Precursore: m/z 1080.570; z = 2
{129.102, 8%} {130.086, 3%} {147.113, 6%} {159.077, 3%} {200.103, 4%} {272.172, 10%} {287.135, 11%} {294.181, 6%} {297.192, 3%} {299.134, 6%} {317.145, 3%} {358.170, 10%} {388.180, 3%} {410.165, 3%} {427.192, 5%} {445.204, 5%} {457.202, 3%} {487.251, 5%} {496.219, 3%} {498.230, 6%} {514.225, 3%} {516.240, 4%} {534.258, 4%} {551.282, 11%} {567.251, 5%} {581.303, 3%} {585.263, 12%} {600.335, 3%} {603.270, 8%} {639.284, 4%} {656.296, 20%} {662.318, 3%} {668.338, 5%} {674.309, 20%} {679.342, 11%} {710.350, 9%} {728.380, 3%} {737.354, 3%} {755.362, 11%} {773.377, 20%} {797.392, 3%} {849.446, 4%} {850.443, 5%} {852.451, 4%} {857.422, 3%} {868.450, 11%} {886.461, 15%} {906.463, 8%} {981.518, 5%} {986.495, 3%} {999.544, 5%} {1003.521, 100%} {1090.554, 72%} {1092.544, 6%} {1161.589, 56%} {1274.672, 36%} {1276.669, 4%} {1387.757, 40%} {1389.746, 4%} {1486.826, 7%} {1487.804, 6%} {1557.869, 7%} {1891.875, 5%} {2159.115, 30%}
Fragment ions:
y1: 147.113
y2: 294.181
y4: 551.282
y5: 679.342
y7: 849.446
y8: 906.463
y9: 1003.521
y10: 1090.554
y11: 1161.589
y11(2+): 581.303
y12: 1274.672
y13: 1387.757
y14: 1486.826
y15: 1557.869
b2: 159.077
b3: 287.135
b4: 358.170
b5: 445.204
b7: 603.270
b8: 674.309
b9: 773.377
b10: 886.461
b11: 999.544
y1-H2O: 129.102
y1-NH3: 130.086
y4-NH3: 534.258
y5-NH3: 662.318
y9-NH3: 986.495
b5-H2O: 427.192
b6-H2O: 514.225
b7-H2O: 585.263
b8-H2O: 656.296
b9-H2O: 755.362
b10-H2O: 868.450
internal AQ: 200.103
internal SPGG: 299.134
internal ASSA: 317.145
Hits:
- SAQASSAAVLLASPGGIQQEFK | 0.99
PTMs: none; Matched intensity: 79%; Source protein: Cytosol aminopeptidase domain-containing protein (LOC112272028, I1IDF4); Taxon: Brachypodium distachyon; Observed mass: 2159.125 Da; Residues the ladder does not order: S1-A2, S6-A7, G16-I17, Q19-E20

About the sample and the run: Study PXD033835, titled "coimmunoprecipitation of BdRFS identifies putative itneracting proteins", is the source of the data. Organism of origin: Brachypodium distachyon. The sample: material: leaf; health: healthy; extract: co-immunoprecipitation eluate, in-gel trypsin digest. For digestion, trypsin was used. What were the spectra measured on? Q Exactive HF. Fragments with a clear isotope pattern were recalculated as singly charged ions.